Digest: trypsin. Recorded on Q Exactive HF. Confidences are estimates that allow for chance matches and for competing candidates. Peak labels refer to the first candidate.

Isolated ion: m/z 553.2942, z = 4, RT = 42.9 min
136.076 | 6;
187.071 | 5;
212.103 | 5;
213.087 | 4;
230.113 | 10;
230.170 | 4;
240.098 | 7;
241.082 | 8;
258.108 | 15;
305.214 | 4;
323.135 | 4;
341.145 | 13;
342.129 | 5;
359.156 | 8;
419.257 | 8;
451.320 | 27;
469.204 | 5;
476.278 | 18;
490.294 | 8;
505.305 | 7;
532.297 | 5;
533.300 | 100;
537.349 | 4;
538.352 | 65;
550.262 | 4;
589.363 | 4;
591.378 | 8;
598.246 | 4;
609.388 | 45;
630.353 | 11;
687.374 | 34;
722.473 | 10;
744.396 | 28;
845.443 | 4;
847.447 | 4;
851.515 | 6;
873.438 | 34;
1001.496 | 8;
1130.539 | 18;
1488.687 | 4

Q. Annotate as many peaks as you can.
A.
ion	m/z
y1 +K[TMTpro]	451.320
y2 +S	538.352
y3 +A	609.388
y4 +L	722.473
y5 +E	851.515
y6^2 +Q	490.294
b2 +[TMTpro]-GG	419.257
b3 +G	476.278
b4 +G	533.300
b5 +P	630.353
b6 +G	687.374
b7 +G	744.396
b8 +E	873.438
b9 +Q	1001.496
b10 +E	1130.539
b13 +TQE	1488.687
y3-18	591.378
y7-17^2	532.297
a4	505.305
a8	845.443
int. GE	187.071
int. GGP	212.103
int. TQ	230.113
int. EQ-18	240.098
int. EQ	258.108
int. PGGE	341.145
int. QET	359.156
int. PGGEQ	469.204
int. PGGEQE	598.246
cleaved tag	305.214

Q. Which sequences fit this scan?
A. [TMTpro]-GGGGPGGEQETQELASK[TMTpro]
Assignment confidence: 0.99

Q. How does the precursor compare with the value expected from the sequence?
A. Calculated m/z: 553.2941; error: +0.2 ppm.

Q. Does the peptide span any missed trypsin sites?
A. Count: 0.